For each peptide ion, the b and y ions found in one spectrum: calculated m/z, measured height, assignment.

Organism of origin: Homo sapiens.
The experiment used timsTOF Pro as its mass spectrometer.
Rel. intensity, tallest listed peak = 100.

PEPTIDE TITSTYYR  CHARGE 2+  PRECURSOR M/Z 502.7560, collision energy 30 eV
338.182 (38) y2; 501.246 (27) y3; 602.293 (16) y4; 689.325 (35) y5; 790.373 (100) y6
903.457 (27) y7

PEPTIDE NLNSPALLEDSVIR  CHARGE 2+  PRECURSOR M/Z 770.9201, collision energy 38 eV
228.134 (41) b2; 342.177 (37) b3; 429.209 (39) b4; 474.303 (51) y4; 589.330 (33) y5
710.383 (35) b7; 718.373 (35) y6; 831.457 (100) y7; 944.541 (27) y8; 952.510 (26) b9
1015.578 (27) y9; 1112.631 (72) y10; 1199.663 (21) y11; 1313.706 (41) y12

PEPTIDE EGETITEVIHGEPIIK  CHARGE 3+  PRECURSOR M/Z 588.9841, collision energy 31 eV
260.197 (40) y2; 316.114 (48) b3; 373.281 (37) y3; 397.232 (100) y7^2; 417.162 (26) b4
453.774 (69) y8^2; 470.334 (58) y4; 503.308 (66) y9^2; 567.830 (47) y10^2; 599.376 (30) y5
618.353 (99) y11^2; 656.398 (40) y6; 674.895 (86) y12^2; 725.419 (50) y13^2; 789.940 (19) y14^2
793.457 (77) y7; 809.920 (44) b15^2; 818.451 (18) y15^2; 906.541 (54) y8; 1005.609 (42) y9
1109.547 (21) b10; 1134.652 (26) y10; 1166.569 (23) b11; 1235.699 (19) y11

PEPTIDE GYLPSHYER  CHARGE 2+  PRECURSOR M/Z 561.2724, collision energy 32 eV
304.162 (19) y2; 334.176 (20) b3; 467.225 (34) y3; 604.284 (22) y4; 691.316 (16) y5
788.369 (100) y6; 901.453 (12) y7; 947.426 (11) b8

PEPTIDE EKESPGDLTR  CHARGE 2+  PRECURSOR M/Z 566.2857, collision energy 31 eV
258.145 (39) b2; 387.187 (48) b3; 389.251 (57) y3; 474.219 (36) b4; 504.278 (24) y4
561.299 (22) y5; 658.352 (68) y6; 743.321 (33) b7; 745.384 (94) y7; 856.405 (29) b8
874.427 (100) y8

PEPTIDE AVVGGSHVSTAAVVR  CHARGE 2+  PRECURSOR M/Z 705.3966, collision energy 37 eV
384.224 (53) b5; 608.315 (40) b7; 616.378 (48) y6; 703.410 (41) y7; 707.383 (36) b8
794.416 (32) b9; 802.478 (46) y8; 895.463 (22) b10; 939.537 (33) y9; 966.500 (64) b11
1026.569 (100) y10; 1083.591 (31) y11; 1136.606 (32) b13; 1140.612 (24) y12; 1235.674 (41) b14
1239.680 (43) y13

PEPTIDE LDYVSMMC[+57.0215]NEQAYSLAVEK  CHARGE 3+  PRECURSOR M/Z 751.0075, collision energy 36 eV
375.224 (64) y3; 392.182 (68) b3; 491.250 (49) b4; 578.282 (57) b5; 646.377 (64) y6
809.440 (38) y7; 880.477 (100) y8; 1008.536 (53) y9

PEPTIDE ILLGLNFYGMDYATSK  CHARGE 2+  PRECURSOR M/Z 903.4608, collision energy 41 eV
397.281 (47) b4; 510.365 (83) b5; 569.293 (100) y5; 684.320 (57) y6; 771.476 (52) b7
815.360 (88) y7; 872.382 (87) y8; 1035.445 (92) y9; 1182.514 (38) y10; 1296.557 (63) y11
1409.641 (93) y12; 1466.662 (37) y13; 1579.746 (55) y14

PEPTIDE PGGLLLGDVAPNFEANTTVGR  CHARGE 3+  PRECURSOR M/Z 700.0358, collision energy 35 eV
212.103 (93) b3; 325.187 (47) b4; 432.257 (34) y4; 438.271 (27) b5; 533.304 (40) y5
551.355 (38) b6; 603.299 (80) y11^2; 608.377 (41) b7; 638.818 (69) y12^2; 718.384 (100) y7
723.404 (46) b8; 822.472 (33) b9; 847.427 (32) y8; 893.509 (47) b10; 994.495 (46) y9
1104.605 (68) b12; 1108.538 (32) y10; 1205.591 (27) y11

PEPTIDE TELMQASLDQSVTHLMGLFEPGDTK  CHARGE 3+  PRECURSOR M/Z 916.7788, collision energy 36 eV
344.182 (89) b3; 475.222 (55) b4; 517.262 (81) y5; 603.281 (50) b5; 674.318 (45) b6
723.358 (74) y13^2; 761.350 (90) b7; 772.893 (76) y14^2; 793.373 (50) y7; 937.951 (47) y17^2
963.478 (24) y9; 994.493 (62) y18^2; 1038.009 (34) y19^2; 1073.528 (59) y20^2; 1094.519 (30) y10
1137.557 (100) y21^2; 1203.077 (66) y22^2; 1204.551 (68) b11; 1259.620 (37) y23^2

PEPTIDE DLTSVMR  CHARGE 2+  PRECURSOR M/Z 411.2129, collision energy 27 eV
229.118 (86) b2; 306.159 (40) y2; 405.228 (51) y3; 492.260 (42) y4; 593.308 (100) y5

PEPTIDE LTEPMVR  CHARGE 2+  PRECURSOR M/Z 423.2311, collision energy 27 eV
274.187 (22) y2; 405.228 (13) y3; 502.281 (100) y4; 631.323 (33) y5; 732.371 (69) y6